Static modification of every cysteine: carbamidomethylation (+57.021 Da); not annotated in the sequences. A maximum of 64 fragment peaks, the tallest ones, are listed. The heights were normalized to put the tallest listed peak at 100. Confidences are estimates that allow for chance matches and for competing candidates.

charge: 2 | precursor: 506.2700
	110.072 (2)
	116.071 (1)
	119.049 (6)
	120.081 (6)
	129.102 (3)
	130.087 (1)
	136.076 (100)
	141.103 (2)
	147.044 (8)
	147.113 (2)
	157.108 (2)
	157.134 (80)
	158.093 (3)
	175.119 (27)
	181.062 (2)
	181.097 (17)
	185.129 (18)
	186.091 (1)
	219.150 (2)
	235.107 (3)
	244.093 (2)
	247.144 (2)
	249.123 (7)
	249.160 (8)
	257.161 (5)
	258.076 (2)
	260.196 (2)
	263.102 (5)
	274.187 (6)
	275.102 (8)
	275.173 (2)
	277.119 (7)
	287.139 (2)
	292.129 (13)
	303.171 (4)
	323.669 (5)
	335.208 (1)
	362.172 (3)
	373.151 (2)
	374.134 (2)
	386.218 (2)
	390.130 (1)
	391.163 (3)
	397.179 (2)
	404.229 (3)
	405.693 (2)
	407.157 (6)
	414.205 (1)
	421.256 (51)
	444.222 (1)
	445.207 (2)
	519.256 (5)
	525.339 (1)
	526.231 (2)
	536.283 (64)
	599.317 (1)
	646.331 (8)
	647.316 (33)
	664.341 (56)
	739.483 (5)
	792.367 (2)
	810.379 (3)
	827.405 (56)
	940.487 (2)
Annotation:
| m/z | ion |
|---|---|
| 175.119 | y(1) +R |
| 274.187 | y(2) +V |
| 421.256 | y(3) +F |
| 536.283 | y(4) +D |
| 664.341 | y(5) +Q |
| 827.405 | y(6) +Y |
| 414.205 | y(6)++ |
| 940.487 | y(7) +L |
| 185.129 | b(2) +AL |
| 157.108 | y(1)-H2O |
| 158.093 | y(1)-NH3 |
| 257.161 | y(2)-NH3 |
| 404.229 | y(3)-NH3 |
| 519.256 | y(4)-NH3 |
| 646.331 | y(5)-H2O |
| 647.316 | y(5)-NH3 |
| 323.669 | y(5)-H2O++ |
| 810.379 | y(6)-NH3 |
| 405.693 | y(6)-NH3++ |
| 157.134 | a(2) |
| 219.150 | int. FV-CO |
| 235.107 | int. DF-CO |
| 244.093 | int. QD |
| 247.144 | int. FV |
| 263.102 | int. DF |
| 292.129 | int. YQ |
| 362.172 | int. DFV |
| 391.163 | int. QDF |
| 407.157 | int. YQD |
| 120.081 | immonium F |
| 136.076 | immonium Y |
Sequence: ALYQDFVR (90%)
Mods: none; Molecular formula: C47H70N12O13; Monoisotopic mass: 1010.5185 Da; Precursor error: +6.8 ppm; Intensity explained: 84%; Bonds covered: 7 of 7; Source protein: Gamma-enolase (ENO2, P09104); Residues: 278-285; Protein's organism: Homo sapiens; Order not shown by the fragments: none

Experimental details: The origin of the sample is Homo sapiens. MS2 fragmentation method: HCD.